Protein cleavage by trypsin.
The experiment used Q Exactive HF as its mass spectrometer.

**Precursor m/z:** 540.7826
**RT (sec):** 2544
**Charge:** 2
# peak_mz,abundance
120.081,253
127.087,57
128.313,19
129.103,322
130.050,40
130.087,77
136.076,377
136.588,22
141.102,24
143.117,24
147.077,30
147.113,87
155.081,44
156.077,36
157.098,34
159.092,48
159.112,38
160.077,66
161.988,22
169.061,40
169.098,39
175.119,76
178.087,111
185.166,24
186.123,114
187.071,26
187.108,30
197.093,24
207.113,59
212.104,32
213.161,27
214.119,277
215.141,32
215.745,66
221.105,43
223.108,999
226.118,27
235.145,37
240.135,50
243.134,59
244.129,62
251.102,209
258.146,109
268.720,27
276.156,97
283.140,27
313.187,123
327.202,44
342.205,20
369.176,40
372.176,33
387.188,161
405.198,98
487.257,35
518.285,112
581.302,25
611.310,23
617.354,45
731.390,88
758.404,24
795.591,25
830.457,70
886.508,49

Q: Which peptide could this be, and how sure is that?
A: SYVNVIEEK
Posterior probability: 99%
Alternatives: n/a

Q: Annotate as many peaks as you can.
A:
* 129.10 = y1-H2O
* 130.09 = y1-NH3
* 136.08 = immonium Y
* 147.11 = y1
* 185.17 = int. VI-CO
* 186.12 = int. VN-CO
* 213.16 = int. VI
* 214.12 = int. VN
* 215.14 = int. IE-CO
* 223.11 = a2
* 243.13 = int. IE
* 251.10 = b2
* 258.15 = y2-H2O
* 276.16 = y2
* 313.19 = int. VNV
* 327.20 = int. NVI
* 342.21 = int. VIE
* 372.18 = int. IEE
* 387.19 = y3-H2O
* 405.20 = y3
* 518.29 = y4
* 617.35 = y5
* 731.39 = y6
* 830.46 = y7

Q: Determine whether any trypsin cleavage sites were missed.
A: None.

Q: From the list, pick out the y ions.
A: y1, y2, y3, y4, y5, y6 and y7.

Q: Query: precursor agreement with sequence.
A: Calculated m/z 540.7822 implies an error of +0.7 ppm.

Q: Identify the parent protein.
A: [PSI+] inducibility protein 3 (Aud_003172, A0A8E0QMJ4, Aspergillus udagawae), residues 168 to 176 (other genes whose proteins hold it: 4).